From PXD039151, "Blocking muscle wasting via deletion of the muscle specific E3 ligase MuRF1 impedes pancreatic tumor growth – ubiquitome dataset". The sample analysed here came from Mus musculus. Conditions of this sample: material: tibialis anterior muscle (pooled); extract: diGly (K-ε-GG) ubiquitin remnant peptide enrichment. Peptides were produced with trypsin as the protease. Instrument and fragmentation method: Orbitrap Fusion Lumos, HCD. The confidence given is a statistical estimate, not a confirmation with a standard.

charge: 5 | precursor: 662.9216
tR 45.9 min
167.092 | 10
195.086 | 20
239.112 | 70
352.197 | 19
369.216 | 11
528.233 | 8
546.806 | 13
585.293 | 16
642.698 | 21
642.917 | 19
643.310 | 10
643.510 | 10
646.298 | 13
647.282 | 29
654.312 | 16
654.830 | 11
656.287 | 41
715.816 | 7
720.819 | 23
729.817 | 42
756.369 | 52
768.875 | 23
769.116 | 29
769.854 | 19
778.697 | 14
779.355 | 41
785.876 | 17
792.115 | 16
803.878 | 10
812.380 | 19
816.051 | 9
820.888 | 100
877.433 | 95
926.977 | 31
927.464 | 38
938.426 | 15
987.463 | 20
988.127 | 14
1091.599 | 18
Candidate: THIEQRPDC[+57.0215]SSFVIESAERSDEGRYTIK
Chance of being right: 90%
Not ruled out: none
Modifications: carbamidomethylation on C9 | Chemical formula: C139H220N42O50S | Calculated monoisotopic mass: 3309.5684 Da | From protein: Myosin-binding protein C, fast-type (Mybpc2, Q5XKE0) | Protein positions: 587-614
Peak labels:
- b2, 239.112
- b3, 352.197
- y6(2+), 369.216
- y15(3+), 585.293
- b11-H2O(2+), 647.282
- b11(2+), 656.287
- b12-H2O(2+), 720.819
- b12(2+), 729.817
- y13(2+), 756.369
- y20(3+), 778.697
- b13(2+), 779.355
- y14-NH3(2+), 812.380
- y14(2+), 820.888
- y15(2+), 877.433
- y16(2+), 926.977